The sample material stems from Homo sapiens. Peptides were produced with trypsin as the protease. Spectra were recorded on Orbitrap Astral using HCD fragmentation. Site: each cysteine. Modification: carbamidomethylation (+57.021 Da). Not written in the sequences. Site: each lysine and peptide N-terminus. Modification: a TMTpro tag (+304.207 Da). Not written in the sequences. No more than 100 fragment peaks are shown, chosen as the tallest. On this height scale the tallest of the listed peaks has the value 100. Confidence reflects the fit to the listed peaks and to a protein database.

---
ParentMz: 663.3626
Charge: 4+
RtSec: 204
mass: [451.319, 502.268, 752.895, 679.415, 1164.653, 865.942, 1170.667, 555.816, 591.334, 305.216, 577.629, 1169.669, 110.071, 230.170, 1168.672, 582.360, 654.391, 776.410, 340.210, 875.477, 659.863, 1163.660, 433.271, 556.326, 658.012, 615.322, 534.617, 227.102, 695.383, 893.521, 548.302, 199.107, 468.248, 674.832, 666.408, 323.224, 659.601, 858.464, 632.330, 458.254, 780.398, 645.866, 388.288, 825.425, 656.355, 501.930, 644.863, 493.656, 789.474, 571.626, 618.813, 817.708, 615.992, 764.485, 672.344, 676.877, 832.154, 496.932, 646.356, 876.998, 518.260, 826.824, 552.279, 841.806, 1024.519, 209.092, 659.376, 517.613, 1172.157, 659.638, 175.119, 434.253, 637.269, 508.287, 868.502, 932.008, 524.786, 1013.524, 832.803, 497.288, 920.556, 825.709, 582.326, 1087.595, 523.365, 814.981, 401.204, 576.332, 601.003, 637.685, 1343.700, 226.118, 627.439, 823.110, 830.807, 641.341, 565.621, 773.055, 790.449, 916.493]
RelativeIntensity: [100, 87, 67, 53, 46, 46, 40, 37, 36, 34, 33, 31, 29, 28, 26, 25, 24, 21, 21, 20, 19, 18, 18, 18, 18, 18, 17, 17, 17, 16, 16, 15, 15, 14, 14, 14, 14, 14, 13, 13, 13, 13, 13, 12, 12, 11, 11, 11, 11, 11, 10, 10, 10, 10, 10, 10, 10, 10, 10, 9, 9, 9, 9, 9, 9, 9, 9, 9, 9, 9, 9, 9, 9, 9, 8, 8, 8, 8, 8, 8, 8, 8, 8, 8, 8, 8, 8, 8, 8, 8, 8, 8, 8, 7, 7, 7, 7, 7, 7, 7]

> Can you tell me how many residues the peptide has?
15 residues.

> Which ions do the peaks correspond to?
y1 +K	451.32
y2 +M	582.36
y3 +P	679.42
y3^2+	340.21
y5 +IQ	920.56
b1 +E	434.25
b4^2+ +KED	555.82
b5^2+ +A	591.33
b6^2+ +H	659.86
b7^2+ +A	695.38
b8^2+ +D	752.90
b8^3+	502.27
b9^3+ +P	534.62
b10^2+ +E	865.94
b10^3+	577.63
b11^3+ +I	615.32
b12^3+ +Q	658.01
y4-NH3	790.45
b5-H2O	1163.66
b5-H2O^2+	582.33
internal-PE-CO	199.11
internal-PE-H2O	209.09
internal-QP	226.12
internal-PE	227.10
imm(H)	110.07
tag ion	305.22

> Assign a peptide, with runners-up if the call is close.
1. EKEDAHADPEIQPMK: 0.99

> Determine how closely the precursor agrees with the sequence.
Calculated m/z 663.3636 implies an error of -1.5 ppm.

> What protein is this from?
Neuronal cell adhesion molecule (NRCAM, Q92823), residues 1202 to 1216.

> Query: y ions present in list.
y1, y2, y3 and y5.